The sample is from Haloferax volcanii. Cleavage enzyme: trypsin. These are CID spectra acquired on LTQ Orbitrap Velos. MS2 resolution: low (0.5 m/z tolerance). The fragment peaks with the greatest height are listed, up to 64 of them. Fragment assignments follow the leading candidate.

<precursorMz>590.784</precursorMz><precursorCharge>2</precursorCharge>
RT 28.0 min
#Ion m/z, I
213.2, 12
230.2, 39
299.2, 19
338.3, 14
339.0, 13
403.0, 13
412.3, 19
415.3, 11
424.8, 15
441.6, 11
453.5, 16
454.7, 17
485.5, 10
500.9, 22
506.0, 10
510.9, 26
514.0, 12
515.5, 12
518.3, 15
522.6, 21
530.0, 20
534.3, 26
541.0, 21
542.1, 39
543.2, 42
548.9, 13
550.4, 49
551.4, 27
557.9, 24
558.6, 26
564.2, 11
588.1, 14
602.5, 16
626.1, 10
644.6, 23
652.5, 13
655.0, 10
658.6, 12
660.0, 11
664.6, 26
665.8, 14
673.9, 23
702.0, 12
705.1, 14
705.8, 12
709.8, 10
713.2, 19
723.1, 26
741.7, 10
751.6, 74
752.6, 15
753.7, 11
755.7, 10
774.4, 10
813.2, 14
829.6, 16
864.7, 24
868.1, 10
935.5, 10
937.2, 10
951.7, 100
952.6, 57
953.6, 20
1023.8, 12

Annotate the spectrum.
y(8)+: 951.7
y(6)+: 751.6
y(8)+ M+1: 952.6
y(4)+: 550.4
b(2)+: 230.2
y(5)+: 664.6
y(7)+: 864.7
b(4)-H2O+: 412.3
b(3)-H2O+: 299.2
y(3)+: 453.5
y(6)+ M+1: 752.6
y(2)+: 338.3
b(2)-NH3+: 213.2

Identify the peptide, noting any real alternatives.
TQSISNPDYR
Posterior probability: 0.99
Also possible: none close

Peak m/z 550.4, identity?
The m/z 550.4 peak is y(4)+, meaning the last 4 residues (PDYR), charge 1+.

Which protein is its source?
TetR/AcrR family transcriptional regulator (JK351_09075, A0A8T5C2R6), residues 122 to 131; it is shared, with other genes numbering 2.

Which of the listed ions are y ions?
y2, y3, y4, y5, y6, y7 and y8.

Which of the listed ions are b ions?
b2.